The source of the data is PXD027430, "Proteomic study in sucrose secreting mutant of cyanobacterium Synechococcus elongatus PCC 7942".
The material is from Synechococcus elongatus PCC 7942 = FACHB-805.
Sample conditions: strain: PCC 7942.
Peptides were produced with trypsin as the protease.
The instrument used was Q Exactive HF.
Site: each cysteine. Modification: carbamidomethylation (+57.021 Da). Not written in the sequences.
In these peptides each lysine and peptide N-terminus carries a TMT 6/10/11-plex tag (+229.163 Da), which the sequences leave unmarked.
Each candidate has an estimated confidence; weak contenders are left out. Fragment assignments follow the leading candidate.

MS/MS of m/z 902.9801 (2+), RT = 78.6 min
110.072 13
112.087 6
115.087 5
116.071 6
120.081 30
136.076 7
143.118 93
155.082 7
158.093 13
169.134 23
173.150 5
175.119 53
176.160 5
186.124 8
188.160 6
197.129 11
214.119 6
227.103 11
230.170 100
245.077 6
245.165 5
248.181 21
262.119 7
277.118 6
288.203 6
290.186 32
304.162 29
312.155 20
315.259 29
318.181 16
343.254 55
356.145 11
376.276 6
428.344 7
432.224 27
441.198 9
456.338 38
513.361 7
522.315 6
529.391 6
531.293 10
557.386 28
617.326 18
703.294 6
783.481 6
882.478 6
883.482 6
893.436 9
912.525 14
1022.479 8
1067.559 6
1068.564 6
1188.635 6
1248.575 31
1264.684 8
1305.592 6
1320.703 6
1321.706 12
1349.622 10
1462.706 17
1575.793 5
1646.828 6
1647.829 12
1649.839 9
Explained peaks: 230.17 [cleaved tag], 343.25 [b1], 175.12 [y1], 456.34 [b2], 1248.58 [y10], 120.08 [Imm-F], 315.26 [a1], 304.16 [y2], 557.39 [b3], 617.33 [y5], 1462.71 [y12], 912.53 [b6], 158.09 [y1-NH3], 227.10 [int(PE)], 356.15 [int(PEE)], 1349.62 [y11], 893.44 [y7], 1022.48 [y8], 428.34 [a2], 783.48 [b5], 703.29 [int(PEEFEA)], 277.12 [int(EF)], 1188.64 [b8], 112.09 [Imm-R-NH3], 529.39 [a3]
Call: LLTPEEFEAIEER (prob. 99%)
Theoretical neutral mass: 1803.9457 Da; Mass error: -0.0 ppm; Bonds covered: 8 of 12; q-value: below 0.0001; Source protein: DUF3727 domain-containing protein (Synpcc7942_2397, Q31KJ2); Taxon: Synechococcus elongatus; Order taken from the database: P4-E5, F7-E8, A9-E11